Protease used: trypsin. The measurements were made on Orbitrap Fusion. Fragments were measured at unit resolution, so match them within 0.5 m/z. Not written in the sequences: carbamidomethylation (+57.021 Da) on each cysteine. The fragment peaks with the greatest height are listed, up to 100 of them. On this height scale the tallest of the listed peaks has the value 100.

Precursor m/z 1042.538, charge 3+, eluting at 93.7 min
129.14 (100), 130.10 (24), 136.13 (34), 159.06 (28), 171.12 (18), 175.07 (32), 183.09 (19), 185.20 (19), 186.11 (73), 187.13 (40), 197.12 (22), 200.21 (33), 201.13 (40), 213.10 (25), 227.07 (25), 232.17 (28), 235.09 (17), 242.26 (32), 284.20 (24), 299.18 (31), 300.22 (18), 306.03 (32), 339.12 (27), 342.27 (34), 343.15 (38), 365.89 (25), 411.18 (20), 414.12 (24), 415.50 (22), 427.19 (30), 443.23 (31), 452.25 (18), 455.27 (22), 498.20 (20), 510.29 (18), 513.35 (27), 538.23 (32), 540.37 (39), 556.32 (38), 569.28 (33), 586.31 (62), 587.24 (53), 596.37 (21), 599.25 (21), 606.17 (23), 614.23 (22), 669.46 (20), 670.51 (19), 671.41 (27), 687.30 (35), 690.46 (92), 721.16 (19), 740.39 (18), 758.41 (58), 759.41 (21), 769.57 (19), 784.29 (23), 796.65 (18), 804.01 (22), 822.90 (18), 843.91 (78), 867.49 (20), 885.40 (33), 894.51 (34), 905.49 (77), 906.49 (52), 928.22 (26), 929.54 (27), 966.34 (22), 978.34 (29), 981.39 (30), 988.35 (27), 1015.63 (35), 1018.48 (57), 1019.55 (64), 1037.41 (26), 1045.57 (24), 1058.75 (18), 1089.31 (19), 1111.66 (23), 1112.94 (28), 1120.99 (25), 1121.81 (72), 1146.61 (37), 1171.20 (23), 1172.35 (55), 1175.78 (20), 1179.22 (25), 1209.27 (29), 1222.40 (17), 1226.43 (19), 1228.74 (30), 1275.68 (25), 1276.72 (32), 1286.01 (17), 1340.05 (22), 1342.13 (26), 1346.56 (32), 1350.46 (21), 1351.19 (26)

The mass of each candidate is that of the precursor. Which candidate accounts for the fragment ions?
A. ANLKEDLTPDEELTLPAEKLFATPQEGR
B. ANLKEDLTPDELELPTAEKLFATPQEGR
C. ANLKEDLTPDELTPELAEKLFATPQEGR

ANLKEDLTPDELTPELAEKLFATPQEGR, candidate C.

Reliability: near certain
Identified fragments:
175.07  y1+
186.11  b2+
232.17  y2+
299.18  b3+
427.19  b4+
443.23  b8++
556.32  b5+
586.31  y5+
671.41  b6+
687.30  y6+
721.16  b13++
740.39  y7-H2O+
758.41  y7+
759.41  y7+ 13C
769.57  b14++
843.91  y15++
867.49  b8-H2O+
885.40  b8+
905.49  y8+
906.49  y8+ 13C
1018.48  y9+
1045.57  b19-H2O++
1120.99  y20++
1146.61  y10+
1175.78  b21-H2O++
1275.68  y11+
1286.01  y23++
1350.46  y24++